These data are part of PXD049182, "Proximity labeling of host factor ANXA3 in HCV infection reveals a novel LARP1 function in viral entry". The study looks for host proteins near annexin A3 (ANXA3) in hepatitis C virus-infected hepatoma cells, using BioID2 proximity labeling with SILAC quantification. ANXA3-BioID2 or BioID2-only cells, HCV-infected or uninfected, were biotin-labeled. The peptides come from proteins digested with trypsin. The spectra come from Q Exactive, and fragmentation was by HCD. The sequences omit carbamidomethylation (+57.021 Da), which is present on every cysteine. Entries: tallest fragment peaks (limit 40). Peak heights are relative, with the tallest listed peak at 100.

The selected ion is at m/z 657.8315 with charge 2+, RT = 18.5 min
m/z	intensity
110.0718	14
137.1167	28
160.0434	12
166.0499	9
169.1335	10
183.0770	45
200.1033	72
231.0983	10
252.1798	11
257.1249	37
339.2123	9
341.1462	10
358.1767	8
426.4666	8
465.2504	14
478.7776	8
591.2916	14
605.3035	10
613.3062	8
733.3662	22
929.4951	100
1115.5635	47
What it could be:
  AQGEPVAGHESPK(+8)	firm
Modifications: a heavy SILAC label on K13
Elemental formula: C49[13C]6H87N15[15N]2O20
Mass error: +2.2 ppm
Matched intensity: 83%
Bond coverage: 6 of 12
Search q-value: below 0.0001
Order not shown by the fragments: A1-Q2, P5-V6, A7-E10, P12-K13
Labelled peaks: imm(H) 110.0718, y1-H2O 137.1167, b2-NH3 183.0770, b2 200.1033, y2 252.1798, b3 257.1249, y3 339.2123, y9 2+ 465.2504, int(PVAGHE) 591.2916, y12-H2O 2+ 613.3062, y7 733.3662, y9 929.4951, y11 1115.5635